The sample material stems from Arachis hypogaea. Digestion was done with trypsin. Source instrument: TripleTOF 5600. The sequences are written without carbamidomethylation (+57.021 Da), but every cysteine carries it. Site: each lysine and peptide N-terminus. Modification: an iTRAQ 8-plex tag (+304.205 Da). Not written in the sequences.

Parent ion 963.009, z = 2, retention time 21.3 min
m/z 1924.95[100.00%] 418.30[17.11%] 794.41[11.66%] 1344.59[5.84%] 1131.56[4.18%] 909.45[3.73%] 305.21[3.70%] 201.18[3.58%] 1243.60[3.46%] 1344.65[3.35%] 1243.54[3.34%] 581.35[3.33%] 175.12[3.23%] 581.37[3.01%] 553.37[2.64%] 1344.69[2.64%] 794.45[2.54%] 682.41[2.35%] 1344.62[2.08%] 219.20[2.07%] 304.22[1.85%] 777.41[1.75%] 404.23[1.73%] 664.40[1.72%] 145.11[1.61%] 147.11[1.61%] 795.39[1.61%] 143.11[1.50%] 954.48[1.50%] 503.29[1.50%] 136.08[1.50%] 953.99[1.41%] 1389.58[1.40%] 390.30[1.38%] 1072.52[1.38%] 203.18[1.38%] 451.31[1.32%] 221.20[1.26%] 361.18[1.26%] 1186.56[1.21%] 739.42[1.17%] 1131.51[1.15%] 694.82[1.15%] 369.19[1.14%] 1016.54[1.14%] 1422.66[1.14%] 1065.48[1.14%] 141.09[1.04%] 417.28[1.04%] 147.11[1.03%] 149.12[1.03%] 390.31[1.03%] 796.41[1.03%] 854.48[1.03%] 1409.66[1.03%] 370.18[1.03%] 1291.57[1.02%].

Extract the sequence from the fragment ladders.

Neutral precursor mass: 1924.003 Da, from m/z 963.009 at charge 2+.

y ladder from the C-terminus, baseline water + proton = 19.018:
y1 175.12: +156.10 = R
y3 404.23: +229.11 = possibly Q + T
y4 503.29: +99.06 = V
y6 794.41: +291.12 = possibly Q + Y
y7 909.45: +115.04 = D
y8 1072.52: +163.07 = Y
y9 1186.56: +114.04 = N
y11 1344.62: +158.06 = possibly A + S, or G + T
Remainder from the last y ion to MH+: 580.39 = residues left unassigned

Reading from the N-terminal end, the b series starts at a proton (1.007):
b1 418.30: +417.29 = L/I with the terminal +304.21
b2 581.37: +163.07 = Y
b3 682.41: +101.04 = T
b4 739.42: +57.01 = G
b6 1016.54: +277.12 = possibly N + Y
b7 1131.56: +115.02 = D
b ion 1422.66: +291.10 = residues left unassigned

Combined: LYTGNYD[291.10]V[229.11]R. These steps give only the mass of each gap. Any L could be I.

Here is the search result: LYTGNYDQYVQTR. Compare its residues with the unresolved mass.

QY weighs 291.122, for the gap of 291.10.
QT weighs 229.106, for the gap of 229.11.
Peptide mass: 1923.963 Da (calculated).

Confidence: 0.99
Annotated peaks:
136.08,immonium Y
175.12,y1
390.30,a1
404.23,y3
418.30,b1
503.29,y4
553.37,a2
581.37,b2
664.40,b3-H2O
682.41,b3
739.42,b4
794.41,y6
909.45,y7
953.99,parent-H2O 2+
954.48,parent-NH3 2+
1016.54,b6
1072.52,y8
1131.56,b7
1186.56,y9
1344.62,y11
1422.66,b9